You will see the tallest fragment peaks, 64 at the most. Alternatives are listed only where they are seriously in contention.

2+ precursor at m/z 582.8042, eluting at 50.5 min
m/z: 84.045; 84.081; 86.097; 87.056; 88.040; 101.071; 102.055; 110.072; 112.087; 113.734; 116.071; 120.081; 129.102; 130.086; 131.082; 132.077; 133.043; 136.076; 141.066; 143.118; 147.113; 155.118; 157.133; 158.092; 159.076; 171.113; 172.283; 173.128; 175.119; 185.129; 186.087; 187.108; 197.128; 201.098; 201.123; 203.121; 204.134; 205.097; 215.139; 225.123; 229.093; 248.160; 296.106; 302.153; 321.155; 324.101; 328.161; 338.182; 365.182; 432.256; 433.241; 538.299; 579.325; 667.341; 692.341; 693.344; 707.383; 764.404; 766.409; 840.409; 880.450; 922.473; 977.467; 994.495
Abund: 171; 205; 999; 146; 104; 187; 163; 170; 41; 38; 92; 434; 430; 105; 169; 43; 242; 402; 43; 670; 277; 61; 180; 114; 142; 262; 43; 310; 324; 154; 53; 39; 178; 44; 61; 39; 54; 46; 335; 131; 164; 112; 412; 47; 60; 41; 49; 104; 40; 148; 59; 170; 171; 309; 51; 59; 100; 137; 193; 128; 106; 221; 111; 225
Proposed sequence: AVNNVESLYR
How sure: 0.99
Chemical formula: C50H81N15O17
Explained intensity: 42%
Backbone bonds with an ion: 7 of 9
Precursor neutral mass: 1163.594 Da
Fragment ions:
imm(E-H2O) 84.045
imm(L/I) 86.097
imm(N) 87.056
imm(E) 102.055
imm(R-NH3) 112.087
imm(Y) 136.076
a2 143.118
y1-NH3 158.092
b2 171.113
y1 175.119
y2-NH3 321.155
int. VNN 328.161
y2 338.182
y4 538.299
y5 667.341
y6 766.409
y7 880.450
y8-NH3 977.467
y8 994.495

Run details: Proteins were subjected to digestion with trypsin. MS instrument: Q Exactive.